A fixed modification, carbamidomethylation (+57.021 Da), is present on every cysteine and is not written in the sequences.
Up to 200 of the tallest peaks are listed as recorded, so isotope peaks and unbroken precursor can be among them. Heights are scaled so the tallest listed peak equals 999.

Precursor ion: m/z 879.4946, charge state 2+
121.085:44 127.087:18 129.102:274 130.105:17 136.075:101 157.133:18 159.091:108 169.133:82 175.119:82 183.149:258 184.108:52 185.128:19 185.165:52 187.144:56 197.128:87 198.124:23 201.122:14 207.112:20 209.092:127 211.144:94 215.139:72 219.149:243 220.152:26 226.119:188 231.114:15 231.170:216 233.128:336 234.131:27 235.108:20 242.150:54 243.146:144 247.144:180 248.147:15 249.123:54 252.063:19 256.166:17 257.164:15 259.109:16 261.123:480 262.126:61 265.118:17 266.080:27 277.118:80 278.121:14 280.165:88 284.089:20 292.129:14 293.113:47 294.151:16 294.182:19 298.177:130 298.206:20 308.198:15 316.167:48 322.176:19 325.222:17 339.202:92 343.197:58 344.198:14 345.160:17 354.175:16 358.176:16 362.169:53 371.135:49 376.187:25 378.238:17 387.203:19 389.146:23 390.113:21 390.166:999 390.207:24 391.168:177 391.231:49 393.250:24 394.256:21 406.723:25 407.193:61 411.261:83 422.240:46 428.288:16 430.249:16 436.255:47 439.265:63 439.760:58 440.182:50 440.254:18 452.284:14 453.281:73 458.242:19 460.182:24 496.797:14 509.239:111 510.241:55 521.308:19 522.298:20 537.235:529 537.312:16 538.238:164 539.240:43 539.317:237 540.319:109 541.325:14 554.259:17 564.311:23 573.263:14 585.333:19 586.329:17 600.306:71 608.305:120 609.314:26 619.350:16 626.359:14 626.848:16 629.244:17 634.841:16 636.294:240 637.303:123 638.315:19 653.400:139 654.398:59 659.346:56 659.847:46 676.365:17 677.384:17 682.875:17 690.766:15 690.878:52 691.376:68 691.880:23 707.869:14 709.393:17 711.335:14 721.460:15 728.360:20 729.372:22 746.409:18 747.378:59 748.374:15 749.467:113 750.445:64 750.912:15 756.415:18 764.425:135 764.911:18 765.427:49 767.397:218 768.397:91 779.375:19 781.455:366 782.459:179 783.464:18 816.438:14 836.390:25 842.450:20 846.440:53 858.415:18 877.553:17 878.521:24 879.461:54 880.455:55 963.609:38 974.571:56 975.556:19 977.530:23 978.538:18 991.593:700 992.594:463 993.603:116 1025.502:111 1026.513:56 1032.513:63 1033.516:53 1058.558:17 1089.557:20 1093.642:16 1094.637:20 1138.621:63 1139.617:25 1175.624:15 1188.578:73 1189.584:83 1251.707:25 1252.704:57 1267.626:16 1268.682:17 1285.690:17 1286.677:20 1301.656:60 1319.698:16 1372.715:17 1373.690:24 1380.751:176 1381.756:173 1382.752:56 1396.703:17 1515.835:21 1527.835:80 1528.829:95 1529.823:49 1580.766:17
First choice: NKPVTLQPIPYEFVI - secure
Chemical formula: C85H132N18O22
Error: -1.0 ppm
Protein: Large ribosomal subunit protein eL21 (NEMVEDRAFT_v1g237086, A7SBD1)
Position in protein: 146-160
Measured neutral mass: 1756.975 Da
Assigned peaks: 231.170 (y2) | 378.238 (y3) | 767.397 (y6) | 977.530 (y8) | 1515.835 (y13) | 243.146 (b2) | 439.265 (b4) | 653.400 (b6) | 781.455 (b7) | 391.231 (b7++) | 439.760 (b8++) | 991.593 (b9) | 1251.707 (b11) | 626.359 (b11++) | 1380.751 (b12) | 690.878 (b12++) | 1527.835 (b13) | 226.119 (b2-NH3) | 422.240 (b4-NH3) | 522.298 (b5-H2O) | 974.571 (b9-NH3) | 280.165 (int PVT-H2O) | 298.177 (int PVT) | 308.198 (int PIP) | 325.222 (int KPV) | 339.202 (int LQP) | 343.197 (int TLQ) | 358.176 (int EFV-H2O) | 376.187 (int EFV) | 390.166 (int PYE) | 411.261 (int PVTL) | 436.255 (int QPIP) | 440.182 (int YEF) | 452.284 (int LQPI) | 537.235 (int PYEF) | 539.317 (int PVTLQ) | 600.306 (int PIPYE) | 136.075 (imm Y) | 344.198 (int TLQ iso1) | 391.168 (int PYE iso1) | 538.238 (int PYEF iso1) | 539.240 (int PYEF iso2) | 540.319 (int PVTLQ iso1) | 541.325 (int PVTLQ iso2) | 654.398 (b6 iso1) | 691.376 (b12++ iso1) | 691.880 (b12++ iso2) | 768.397 (y6 iso1) | 782.459 (b7 iso1) | 783.464 (b7 iso2) | 978.538 (y8 iso1) | 992.594 (b9 iso1) | 993.603 (b9 iso2) | 1381.756 (b12 iso1) | 1382.752 (b12 iso2) | 1528.829 (b13 iso1) | 1529.823 (b13 iso2)

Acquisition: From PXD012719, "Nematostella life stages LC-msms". The sample analysed here came from Nematostella vectensis. The proteins were cleaved with trypsin. Spectra were recorded on Q Exactive using HCD fragmentation.